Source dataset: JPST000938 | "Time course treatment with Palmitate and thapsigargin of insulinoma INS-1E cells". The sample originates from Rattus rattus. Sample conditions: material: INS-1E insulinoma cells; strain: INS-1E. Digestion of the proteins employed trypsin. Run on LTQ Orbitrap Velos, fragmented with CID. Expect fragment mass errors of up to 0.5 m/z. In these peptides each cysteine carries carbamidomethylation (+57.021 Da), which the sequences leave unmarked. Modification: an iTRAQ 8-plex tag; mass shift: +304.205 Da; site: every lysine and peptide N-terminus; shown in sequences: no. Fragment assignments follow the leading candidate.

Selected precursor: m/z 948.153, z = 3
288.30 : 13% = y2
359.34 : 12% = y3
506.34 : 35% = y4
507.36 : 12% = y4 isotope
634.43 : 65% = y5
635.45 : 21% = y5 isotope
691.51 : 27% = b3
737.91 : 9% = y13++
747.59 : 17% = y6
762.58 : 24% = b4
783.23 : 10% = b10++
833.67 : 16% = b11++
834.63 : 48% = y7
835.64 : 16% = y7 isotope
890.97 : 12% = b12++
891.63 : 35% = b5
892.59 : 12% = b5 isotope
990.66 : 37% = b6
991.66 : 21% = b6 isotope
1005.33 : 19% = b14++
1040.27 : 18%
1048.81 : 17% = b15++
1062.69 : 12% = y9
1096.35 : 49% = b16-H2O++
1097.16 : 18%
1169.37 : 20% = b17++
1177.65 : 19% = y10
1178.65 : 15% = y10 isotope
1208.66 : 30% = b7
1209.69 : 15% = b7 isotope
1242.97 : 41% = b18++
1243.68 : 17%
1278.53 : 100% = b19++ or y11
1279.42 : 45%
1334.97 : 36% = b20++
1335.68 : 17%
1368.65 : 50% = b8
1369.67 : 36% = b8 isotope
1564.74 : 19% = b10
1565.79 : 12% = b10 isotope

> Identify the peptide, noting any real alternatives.
CLIAEVW(+31.99)CPVTDLDSIQFALR (confidence 0.90)

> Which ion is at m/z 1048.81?
It is b15++ at m/z 1048.81: the first 15 residues (CLIAEVWCPVTDLDS), charge 2+.